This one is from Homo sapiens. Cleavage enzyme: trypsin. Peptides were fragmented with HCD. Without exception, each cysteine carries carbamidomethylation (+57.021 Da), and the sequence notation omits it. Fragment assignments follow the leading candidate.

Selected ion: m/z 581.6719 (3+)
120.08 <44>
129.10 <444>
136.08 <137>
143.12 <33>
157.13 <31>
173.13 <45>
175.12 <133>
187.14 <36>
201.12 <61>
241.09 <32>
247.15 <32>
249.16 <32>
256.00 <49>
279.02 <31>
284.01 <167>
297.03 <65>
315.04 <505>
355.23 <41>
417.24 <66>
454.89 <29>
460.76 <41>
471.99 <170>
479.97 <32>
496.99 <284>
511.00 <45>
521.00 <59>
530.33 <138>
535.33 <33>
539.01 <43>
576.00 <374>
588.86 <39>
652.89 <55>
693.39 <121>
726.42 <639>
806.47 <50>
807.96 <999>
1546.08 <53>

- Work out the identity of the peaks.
  175.12 = y1 +R; 417.24 = y3 +IE; 530.33 = y4 +L; 693.39 = y5 +Y; 806.47 = y6 +L; 588.86 = y9(2+) +RIT; 652.89 = y10(2+) +Q; 726.42 = y11(2+) +F; 807.96 = y12(2+) +Y; 460.76 = b7-NH3(2+); 576.00 = p-NH3(3+); 120.08 = Imm-F; 136.08 = Imm-Y

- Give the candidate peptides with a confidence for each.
  KYFQRITLYLIER [0.99]

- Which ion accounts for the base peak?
  At m/z 807.96: y12(2+), corresponding to the last 12 residues (YFQRITLYLIER), charge 2+.